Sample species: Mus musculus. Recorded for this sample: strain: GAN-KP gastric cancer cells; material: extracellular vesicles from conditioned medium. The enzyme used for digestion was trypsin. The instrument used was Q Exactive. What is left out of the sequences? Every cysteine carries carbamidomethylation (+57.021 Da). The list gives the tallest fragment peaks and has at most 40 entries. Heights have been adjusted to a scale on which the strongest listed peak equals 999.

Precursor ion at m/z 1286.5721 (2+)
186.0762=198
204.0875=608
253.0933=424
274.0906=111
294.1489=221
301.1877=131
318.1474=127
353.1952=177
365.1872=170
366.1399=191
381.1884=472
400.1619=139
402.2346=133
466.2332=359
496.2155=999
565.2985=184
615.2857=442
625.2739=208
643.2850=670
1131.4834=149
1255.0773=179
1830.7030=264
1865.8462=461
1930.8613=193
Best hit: GSVHDFPEFDANQDAEALYTAM[Oxidation]K - very likely, 90%
Mods: oxidation on M22
Elemental formula: C112H162N28O40S
Calculated monoisotopic mass: 2571.1224 Da
Matched intensity: 68%
Backbone bonds with an ion: 7 of 22
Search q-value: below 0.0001
Measured neutral mass: 2571.130 Da
Identified fragments:
ion	m/z
internal-HD	253.0933
y2	294.1489
y3-CH4SO	301.1877
a4	353.1952
y3	365.1872
b4	381.1884
internal-HDF	400.1619
y4-CH4SO	402.2346
y4	466.2332
b5	496.2155
y5-CH4SO	565.2985
a6	615.2857
b6-H2O	625.2739
b6	643.2850
b10	1131.4834